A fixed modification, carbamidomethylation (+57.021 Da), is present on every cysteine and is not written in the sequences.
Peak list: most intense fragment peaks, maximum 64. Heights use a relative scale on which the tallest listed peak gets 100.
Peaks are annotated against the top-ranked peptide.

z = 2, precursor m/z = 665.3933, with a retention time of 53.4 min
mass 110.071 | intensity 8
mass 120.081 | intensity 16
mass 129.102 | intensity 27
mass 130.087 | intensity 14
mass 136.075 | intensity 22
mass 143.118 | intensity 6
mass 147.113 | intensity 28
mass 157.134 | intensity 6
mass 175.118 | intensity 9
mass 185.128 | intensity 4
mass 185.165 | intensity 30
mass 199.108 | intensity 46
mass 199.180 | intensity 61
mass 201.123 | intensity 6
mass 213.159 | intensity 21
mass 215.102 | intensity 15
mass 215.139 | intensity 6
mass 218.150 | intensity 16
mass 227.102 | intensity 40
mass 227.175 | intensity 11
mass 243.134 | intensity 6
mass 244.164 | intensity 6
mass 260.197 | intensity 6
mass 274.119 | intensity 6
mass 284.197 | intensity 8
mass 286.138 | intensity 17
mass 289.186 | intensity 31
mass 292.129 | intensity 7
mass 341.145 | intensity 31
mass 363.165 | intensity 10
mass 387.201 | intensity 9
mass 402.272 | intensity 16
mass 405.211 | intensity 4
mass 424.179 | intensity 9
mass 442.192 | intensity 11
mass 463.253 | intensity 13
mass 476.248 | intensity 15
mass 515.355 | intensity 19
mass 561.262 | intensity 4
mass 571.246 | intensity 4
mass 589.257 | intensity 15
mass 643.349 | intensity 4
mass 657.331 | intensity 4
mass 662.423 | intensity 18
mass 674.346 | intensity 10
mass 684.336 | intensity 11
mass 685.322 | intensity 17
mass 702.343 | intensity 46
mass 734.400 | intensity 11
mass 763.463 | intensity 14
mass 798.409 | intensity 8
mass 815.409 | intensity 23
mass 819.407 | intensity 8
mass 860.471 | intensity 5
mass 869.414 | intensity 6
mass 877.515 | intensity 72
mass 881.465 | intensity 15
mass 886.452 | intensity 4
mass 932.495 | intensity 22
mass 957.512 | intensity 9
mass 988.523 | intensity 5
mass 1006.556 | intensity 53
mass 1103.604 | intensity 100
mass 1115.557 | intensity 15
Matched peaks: 147.113 = y1 +K; 218.150 = y2 +A; 289.186 = y3 +A; 402.272 = y4 +I; 515.355 = y5 +L; 662.423 = y6 +F; 877.515 = y8 +NT; 1006.556 = y9 +E; 1103.604 = y10 +P; 227.175 = b2 +II; 129.102 = y1-H2O; 130.087 = y1-NH3; 201.123 = y2-NH3; 798.409 = b7-NH3; 199.180 = a2; 157.134 = internal-IA-CO; 185.128 = internal-IA; 199.108 = internal-PE-CO; 227.102 = internal-PE; 341.145 = internal-PEN; 363.165 = internal-NTF; 442.192 = internal-PENT; 476.248 = internal-NTFL; 589.257 = internal-PENTF; 702.343 = internal-PENTFL; 120.081 = immonium F
Top candidate: IIPENTFLIAAK 99%
Molecular formula: C63H104N14O17
Mass error: +1.2 ppm
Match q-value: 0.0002
Neutral mass: 1328.772 Da
Order not shown by the fragments: N5-T6

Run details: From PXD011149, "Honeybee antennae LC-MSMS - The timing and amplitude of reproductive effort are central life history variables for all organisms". The sample was taken from Apis mellifera. The peptides result from digestion with trypsin. Instrument = Q Exactive.